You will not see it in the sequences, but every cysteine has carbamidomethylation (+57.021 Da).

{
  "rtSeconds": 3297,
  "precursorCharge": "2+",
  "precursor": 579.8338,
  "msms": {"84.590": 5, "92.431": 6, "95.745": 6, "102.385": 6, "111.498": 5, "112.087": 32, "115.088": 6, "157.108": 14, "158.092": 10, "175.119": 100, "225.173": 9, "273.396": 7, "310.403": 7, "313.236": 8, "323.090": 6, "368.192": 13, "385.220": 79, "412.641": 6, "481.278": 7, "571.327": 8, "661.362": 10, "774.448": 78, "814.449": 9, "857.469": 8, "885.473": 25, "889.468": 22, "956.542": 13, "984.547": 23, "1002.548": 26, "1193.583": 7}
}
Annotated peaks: y1+ +R (175.12); y7+ (661.36); y8+ +I (774.45); y9+ +D (889.47); y10+ +L (1002.55); b3+ +RLD (385.22); b8+ (814.45); b9+ +A (885.47); b10+ +V (984.55); y1-H2O+ (157.11); y1-NH3+ (158.09); b3-NH3+ (368.19); b4-NH3+ (481.28); precursor-NH3++ (571.33); immonium R-NH3 (112.09)
Matches:
1. RLDIASGTAVR | high
PTMs: none
Calculated mass: 1157.6517 Da
Explained intensity: 81%
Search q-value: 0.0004
Source protein: Urease subunit alpha (ureA, P14916)
Residues: 165-175
Organism: Helicobacter pylori
Observed mass: 1157.653 Da
Residues whose order the peaks leave open: A5-T8

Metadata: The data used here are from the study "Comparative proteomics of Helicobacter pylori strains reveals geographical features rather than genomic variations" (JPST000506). Experimental condition: organism: Helicobacter pylori. Peptides were produced with trypsin as the protease.